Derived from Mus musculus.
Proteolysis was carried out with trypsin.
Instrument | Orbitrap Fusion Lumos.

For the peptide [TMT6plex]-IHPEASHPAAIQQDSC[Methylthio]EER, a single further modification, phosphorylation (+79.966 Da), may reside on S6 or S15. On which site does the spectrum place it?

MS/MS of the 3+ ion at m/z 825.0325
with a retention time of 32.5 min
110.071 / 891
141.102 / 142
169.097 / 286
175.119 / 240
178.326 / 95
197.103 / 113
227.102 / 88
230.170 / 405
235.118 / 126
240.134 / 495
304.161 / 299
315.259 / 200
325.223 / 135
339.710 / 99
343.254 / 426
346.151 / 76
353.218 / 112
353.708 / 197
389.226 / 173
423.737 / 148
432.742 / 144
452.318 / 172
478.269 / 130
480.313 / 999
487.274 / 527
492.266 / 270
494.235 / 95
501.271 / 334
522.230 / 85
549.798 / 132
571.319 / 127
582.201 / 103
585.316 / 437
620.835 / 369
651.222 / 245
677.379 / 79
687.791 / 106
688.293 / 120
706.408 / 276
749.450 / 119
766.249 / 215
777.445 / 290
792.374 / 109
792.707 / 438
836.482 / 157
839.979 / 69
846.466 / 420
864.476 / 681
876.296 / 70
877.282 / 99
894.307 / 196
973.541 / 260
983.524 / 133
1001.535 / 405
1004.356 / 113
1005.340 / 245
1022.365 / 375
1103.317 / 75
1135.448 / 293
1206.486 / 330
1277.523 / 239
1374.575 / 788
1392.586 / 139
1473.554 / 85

The location is S15: [TMT6plex]-IHPEASHPAAIQQDS[Phospho]C[Methylthio]EER. The modification must be on S15, not on S6, to fit b9(2+) at 585.316, b6 at 864.476 and b7 at 1001.535.

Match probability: 0.99
What each peak is: 110.071 = imm(H) | 141.102 = PA-CO internal | 169.097 = PA internal | 175.119 = y1 | 227.102 = PE internal | 230.170 = intact tag | 235.118 = HP internal | 240.134 = PAA internal | 304.161 = y2 | 315.259 = a1 | 343.254 = b1 | 353.218 = PAAI internal | 353.708 = b4(2+) | 389.226 = b5(2+) | 423.737 = b6-H2O(2+) | 432.742 = b6(2+) | 452.318 = a2 | 480.313 = b2 | 492.266 = b7-H2O(2+) | 501.271 = b7(2+) | 522.230 = PEASH internal | 549.798 = b8(2+) | 582.201 = y4 | 585.316 = b9(2+) | 620.835 = b10(2+) | 651.222 = y5-H3PO4 | 677.379 = b11(2+) | 687.791 = y12-H3PO4(2+) | 688.293 = y12-H3PO4(2+) 13C | 706.408 = b4 | 749.450 = a5 | 766.249 = y6-H3PO4 | 777.445 = b5 | 792.374 = precursor-H3PO4(3+) | 836.482 = a6 | 846.466 = b6-H2O | 864.476 = b6 | 894.307 = y7-H3PO4 | 973.541 = a7 | 983.524 = b7-H2O | 1001.535 = b7 | 1022.365 = y8-H3PO4 | 1103.317 = y8-NH3 | 1135.448 = y9-H3PO4 | 1206.486 = y10-H3PO4 | 1277.523 = y11-H3PO4 | 1374.575 = y12-H3PO4